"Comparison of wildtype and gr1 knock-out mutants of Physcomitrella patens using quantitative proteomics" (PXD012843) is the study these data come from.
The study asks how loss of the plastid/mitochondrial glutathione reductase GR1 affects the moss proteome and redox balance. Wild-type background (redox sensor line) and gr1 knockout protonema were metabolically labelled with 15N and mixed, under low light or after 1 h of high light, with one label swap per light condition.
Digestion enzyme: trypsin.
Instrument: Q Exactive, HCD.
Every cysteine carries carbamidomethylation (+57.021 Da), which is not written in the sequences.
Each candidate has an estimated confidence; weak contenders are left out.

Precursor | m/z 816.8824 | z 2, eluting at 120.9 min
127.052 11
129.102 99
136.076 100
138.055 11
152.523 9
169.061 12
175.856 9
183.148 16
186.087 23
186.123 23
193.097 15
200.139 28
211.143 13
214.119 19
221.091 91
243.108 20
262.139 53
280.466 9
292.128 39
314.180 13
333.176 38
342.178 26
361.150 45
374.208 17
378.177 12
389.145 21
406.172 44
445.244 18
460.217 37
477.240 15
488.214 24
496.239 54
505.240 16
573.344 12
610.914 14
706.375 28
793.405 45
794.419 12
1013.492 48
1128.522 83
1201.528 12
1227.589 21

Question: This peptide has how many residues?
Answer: A total of 15 residues.

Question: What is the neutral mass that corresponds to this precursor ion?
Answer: Using (m/z − 1.00728) × 2, the mass is 1631.750 Da.

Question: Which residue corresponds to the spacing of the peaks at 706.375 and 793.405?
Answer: For a gap of 87.030, the match is serine (S), with residue mass 87.032.

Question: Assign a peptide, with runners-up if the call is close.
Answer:
1) YGANVDGYSPIYAKD	near certain

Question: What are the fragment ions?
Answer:
- Imm-Y, 136.076
- int. PI-CO, 183.148
- int. AN, 186.087
- int. NV-CO, 186.123
- a_2, 193.097
- int. AK, 200.139
- int. PI, 211.143
- int. NV, 214.119
- b_2, 221.091
- int. GAN, 243.108
- y_2, 262.139
- b_3, 292.128
- y_3, 333.176
- int. GANV, 342.178
- int. PIY, 374.208
- a_4, 378.177
- b_4-NH3, 389.145
- b_4, 406.172
- int. PIYA, 445.244
- b_5-NH3, 488.214
- y_4, 496.239
- b_5, 505.240
- y_6, 706.375
- y_7, 793.405
- y_9, 1013.492
- y_10, 1128.522
- y_11, 1227.589